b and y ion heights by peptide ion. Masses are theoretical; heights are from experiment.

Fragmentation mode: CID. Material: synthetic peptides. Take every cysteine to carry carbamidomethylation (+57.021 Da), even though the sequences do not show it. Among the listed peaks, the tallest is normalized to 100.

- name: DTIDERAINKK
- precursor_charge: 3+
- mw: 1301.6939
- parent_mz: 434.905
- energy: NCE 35
#Peak m/z	RelativeIntensity	ion
138.108	1	y2(2+)
147.113	1	y1
195.129	1	y3(2+)
217.082	10	b2
251.671	1	y4(2+)
275.208	1	y2
287.190	1	y5(2+)
330.166	1	b3
365.240	4	y6(2+)
365.672	4	b6(2+)
389.251	2	y3
401.190	1	b7(2+)
445.193	1	b4
457.733	1	b8(2+)
487.275	58	y8(2+)
502.335	1	y4
543.817	100	y9(2+)
573.372	1	y5
574.235	1	b5
578.801	1	b10(2+)
594.341	2	y10(2+)
729.473	1	y6
730.337	1	b6
801.374	1	b7
858.516	1	y7
914.458	1	b8
973.543	1	y8
1028.501	1	b9

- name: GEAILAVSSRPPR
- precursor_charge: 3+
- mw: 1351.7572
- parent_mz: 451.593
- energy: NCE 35
#Peak m/z	RelativeIntensity	ion
175.119	1	y1
185.116	1	y3(2+)
187.071	11	b2
258.108	8	b3
263.166	1	y4(2+)
272.172	1	y2
306.682	3	y5(2+)
350.198	5	y6(2+)
369.224	4	y3
371.193	9	b4
399.733	8	y7(2+)
435.251	16	y8(2+)
484.277	9	b5
491.793	58	y9(2+)
492.777	10	b10(2+)
541.304	1	b11(2+)
548.335	32	y10(2+)
555.314	2	b6
583.854	100	y11(2+)
589.830	1	b12(2+)
648.375	1	y12(2+)
654.382	1	b7
699.390	1	y6
741.414	1	b8
798.458	1	y7
828.446	1	b9
984.547	1	b10

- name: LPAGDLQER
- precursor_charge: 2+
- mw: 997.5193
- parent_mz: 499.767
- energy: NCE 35
#Peak m/z	RelativeIntensity	ion
175.119	4	y1
211.144	20	b2
282.181	9	b3
330.669	1	y5(2+)
359.180	1	y6(2+)
443.225	82	y8(2+)
454.230	14	b5
545.304	29	y4
567.314	3	b6
660.331	14	y5
695.372	2	b7
717.353	71	y6
788.390	100	y7
824.415	5	b8
885.442	22	y8